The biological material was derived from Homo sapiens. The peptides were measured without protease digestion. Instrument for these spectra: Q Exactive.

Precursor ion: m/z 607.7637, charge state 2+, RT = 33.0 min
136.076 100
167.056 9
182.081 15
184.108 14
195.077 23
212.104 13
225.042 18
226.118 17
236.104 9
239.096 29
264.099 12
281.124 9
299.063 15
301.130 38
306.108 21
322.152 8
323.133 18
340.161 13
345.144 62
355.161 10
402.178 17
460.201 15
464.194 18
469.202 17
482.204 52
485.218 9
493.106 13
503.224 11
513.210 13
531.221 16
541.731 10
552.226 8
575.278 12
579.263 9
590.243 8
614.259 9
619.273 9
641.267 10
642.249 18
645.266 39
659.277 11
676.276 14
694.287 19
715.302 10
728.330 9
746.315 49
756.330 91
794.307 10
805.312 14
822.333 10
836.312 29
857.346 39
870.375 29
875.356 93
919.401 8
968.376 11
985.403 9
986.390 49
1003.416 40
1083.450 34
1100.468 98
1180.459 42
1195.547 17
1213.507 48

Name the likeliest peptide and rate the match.
NPQETYHYY - confident

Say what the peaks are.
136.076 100 Y immonium
167.056 9 ?
182.081 15 y1
184.108 14 a2
195.077 23 b2-NH3
212.104 13 b2
225.042 18 ?
226.118 17 internal-PQ
236.104 9 ?
239.096 29 ?
264.099 12 ?
281.124 9 ?
299.063 15 ?
301.130 38 internal-YH
306.108 21 ?
322.152 8 b3-H2O
323.133 18 y4++
340.161 13 b3
345.144 62 y2
355.161 10 internal-PQE
402.178 17 internal-TYH
460.201 15 ?
464.194 18 y3-H2O
469.202 17 b4
482.204 52 y3
485.218 9 ?
493.106 13 ?
503.224 11 ?
513.210 13 ?
531.221 16 internal-ETYH
541.731 10 y8-H2O++
552.226 8 ?
575.278 12 ?
579.263 9 ?
590.243 8 ?
614.259 9 ?
619.273 9 internal-PQETY
641.267 10 ?
642.249 18 ?
645.266 39 y4
659.277 11 ?
676.276 14 ?
694.287 19 ?
715.302 10 b6-H2O
728.330 9 ?
746.315 49 y5
756.330 91 internal-PQETYH
794.307 10 ?
805.312 14 ?
822.333 10 ?
836.312 29 ?
857.346 39 y6-H2O
870.375 29 b7
875.356 93 y6
919.401 8 ?
968.376 11 ?
985.403 9 y7-H2O
986.390 49 y7-NH3
1003.416 40 y7
1083.450 34 y8-NH3
1100.468 98 y8
1180.459 42 ?
1195.547 17 ?
1213.507 48 ?